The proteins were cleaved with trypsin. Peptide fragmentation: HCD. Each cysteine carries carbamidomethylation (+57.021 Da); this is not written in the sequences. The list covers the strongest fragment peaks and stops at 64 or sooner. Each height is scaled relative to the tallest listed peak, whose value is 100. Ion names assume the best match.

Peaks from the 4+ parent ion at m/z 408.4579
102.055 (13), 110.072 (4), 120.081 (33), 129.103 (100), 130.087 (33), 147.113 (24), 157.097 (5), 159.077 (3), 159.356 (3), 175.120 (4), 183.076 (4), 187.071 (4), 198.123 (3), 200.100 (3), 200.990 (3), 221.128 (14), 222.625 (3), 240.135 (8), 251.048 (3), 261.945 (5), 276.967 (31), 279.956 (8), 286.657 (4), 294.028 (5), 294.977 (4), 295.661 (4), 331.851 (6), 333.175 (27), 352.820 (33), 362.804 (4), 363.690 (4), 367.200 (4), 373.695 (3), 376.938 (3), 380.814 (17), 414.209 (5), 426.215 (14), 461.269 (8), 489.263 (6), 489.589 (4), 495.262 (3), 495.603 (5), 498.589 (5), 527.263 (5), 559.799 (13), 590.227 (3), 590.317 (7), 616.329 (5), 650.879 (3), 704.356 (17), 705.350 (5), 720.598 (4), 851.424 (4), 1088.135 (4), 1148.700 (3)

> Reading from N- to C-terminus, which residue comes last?
K, lysine.

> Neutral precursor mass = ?
1629.802 Da, found by subtracting 1.00728 from the m/z and multiplying the difference by 4.

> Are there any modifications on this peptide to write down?
Affirmative: oxidation on M1.

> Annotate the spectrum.
147.113 y1 +K | 333.175 y3 +GE | 461.269 y4 +K | 590.317 y5 +E | 295.661 y5++ | 704.356 y6 +N | 851.424 y7 +F | 426.215 y7++ | 527.263 y9++ +TT | 495.262 y13+++ | 129.103 y1-H2O | 130.087 y1-NH3 | 222.625 y4-NH3++ | 286.657 y5-H2O++ | 102.055 Imm-E | 120.081 Imm-F

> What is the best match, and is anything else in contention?
M[Oxidation]SSKKTTFNEKGEK (confident, 99%)

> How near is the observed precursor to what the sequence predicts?
Error -0.4 ppm vs. calculated m/z 408.4581.

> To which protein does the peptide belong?
Cylicin-1 (CYLC1, P35663), residues 581 to 594.

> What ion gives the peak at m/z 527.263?
Peak m/z 527.263 -> y9++: the last 9 residues (TTFNEKGEK), charge 2+.